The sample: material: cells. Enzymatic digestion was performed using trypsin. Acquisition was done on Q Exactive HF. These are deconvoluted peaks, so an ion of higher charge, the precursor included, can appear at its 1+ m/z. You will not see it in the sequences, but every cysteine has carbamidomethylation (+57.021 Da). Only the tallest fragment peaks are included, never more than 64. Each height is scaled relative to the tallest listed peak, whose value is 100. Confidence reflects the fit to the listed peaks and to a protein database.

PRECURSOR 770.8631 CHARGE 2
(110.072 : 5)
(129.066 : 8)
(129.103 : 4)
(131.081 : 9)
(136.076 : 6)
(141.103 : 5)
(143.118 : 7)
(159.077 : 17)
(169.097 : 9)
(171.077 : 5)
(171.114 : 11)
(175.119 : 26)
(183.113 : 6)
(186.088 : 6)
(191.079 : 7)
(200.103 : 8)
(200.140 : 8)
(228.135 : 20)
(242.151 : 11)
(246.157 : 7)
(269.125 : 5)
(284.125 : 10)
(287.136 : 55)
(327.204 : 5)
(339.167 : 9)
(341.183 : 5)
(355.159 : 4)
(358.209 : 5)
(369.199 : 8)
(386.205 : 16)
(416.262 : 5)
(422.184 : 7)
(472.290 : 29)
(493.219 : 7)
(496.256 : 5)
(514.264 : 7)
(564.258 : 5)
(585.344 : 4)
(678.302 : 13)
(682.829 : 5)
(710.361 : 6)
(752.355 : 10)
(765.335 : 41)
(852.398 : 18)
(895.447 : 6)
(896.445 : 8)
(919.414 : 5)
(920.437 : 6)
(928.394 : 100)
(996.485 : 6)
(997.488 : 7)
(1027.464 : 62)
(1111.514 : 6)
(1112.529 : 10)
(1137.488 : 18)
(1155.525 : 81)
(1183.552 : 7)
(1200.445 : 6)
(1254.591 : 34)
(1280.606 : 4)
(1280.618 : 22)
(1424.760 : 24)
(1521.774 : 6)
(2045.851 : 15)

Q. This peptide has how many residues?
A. Number of residues: 14.

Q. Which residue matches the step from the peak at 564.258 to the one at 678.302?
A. The observed gap, 114.044, agrees with the residue mass of asparagine (N), 114.043.

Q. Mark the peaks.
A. 175.119: y1 | 422.184: y3 | 493.219: y4 | 564.258: y5 | 678.302: y6 | 765.335: y7 | 928.394: y8 | 1027.464: y9 | 1155.525: y10 | 1254.591: y11 | 159.077: b2 | 287.136: b3 | 386.205: b4 | 514.264: b5 | 682.829: y12-H2O^2 | 269.125: b3-H2O | 496.256: b5-H2O | 131.081: a2 | 358.209: a4 | 186.088: internal-NA | 200.103: internal-AQ | 200.140: internal-QV-CO | 228.135: internal-QV | 327.204: internal-VQV | 136.076: immonium Y

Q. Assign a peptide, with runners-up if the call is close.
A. SAQVQVYSNAACSR, confident